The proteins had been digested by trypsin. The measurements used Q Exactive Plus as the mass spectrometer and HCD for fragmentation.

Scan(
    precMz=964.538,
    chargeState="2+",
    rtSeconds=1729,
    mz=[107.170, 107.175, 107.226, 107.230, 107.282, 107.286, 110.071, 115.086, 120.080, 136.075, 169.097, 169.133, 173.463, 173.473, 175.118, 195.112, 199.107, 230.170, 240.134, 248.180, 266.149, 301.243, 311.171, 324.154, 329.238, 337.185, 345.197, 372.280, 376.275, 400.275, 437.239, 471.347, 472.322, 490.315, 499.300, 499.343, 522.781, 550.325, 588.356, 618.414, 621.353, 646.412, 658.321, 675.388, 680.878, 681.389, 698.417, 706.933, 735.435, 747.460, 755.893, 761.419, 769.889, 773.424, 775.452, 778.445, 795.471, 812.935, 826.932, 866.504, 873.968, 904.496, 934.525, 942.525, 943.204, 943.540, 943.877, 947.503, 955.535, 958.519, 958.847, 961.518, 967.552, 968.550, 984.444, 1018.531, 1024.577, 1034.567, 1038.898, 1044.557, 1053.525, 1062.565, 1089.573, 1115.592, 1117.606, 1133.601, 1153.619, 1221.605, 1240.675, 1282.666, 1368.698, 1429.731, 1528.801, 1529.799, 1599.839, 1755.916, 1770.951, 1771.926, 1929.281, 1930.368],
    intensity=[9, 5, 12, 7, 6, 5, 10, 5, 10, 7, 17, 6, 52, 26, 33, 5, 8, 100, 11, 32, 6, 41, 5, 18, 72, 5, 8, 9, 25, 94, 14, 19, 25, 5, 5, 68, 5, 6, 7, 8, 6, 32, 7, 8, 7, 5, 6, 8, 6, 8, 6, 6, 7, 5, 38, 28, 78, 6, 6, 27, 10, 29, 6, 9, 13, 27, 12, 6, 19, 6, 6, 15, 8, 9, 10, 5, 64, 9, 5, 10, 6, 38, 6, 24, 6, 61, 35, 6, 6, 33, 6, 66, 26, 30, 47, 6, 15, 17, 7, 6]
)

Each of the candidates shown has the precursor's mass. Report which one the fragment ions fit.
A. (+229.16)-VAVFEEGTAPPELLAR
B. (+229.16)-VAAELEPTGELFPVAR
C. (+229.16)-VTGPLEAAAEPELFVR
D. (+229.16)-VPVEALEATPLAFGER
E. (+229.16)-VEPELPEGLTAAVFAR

Chosen: A ((+229.16)-VAVFEEGTAPPELLAR).

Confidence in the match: secure
Annotated peaks:
120.08	imm. F
169.10	int(AP)
175.12	y1
195.11	int(PP)
230.17	cleaved tag
266.15	int(APP)
301.24	a1
324.15	int(PPE)
329.24	b1
372.28	a2
400.28	b2
437.24	int(PPEL)
471.35	a3
472.32	y4
499.34	b3
550.33	int(PPELL)
618.41	a4
646.41	b4
681.39	y6-NH3
698.42	y6
747.46	a5
755.89	y14-H2O 2+
775.45	b5
778.45	y7-NH3
795.47	y7
866.50	y8
904.50	b6
955.54	p-H2O 2+
961.52	b7
967.55	y9
968.55	y9 13C
1024.58	y10
1034.57	a8
1044.56	b8-H2O
1062.57	b8
1115.59	b9-H2O
1133.60	b9
1153.62	y11
1282.67	y12
1429.73	y13
1528.80	y14
1529.80	y14 13C
1599.84	y15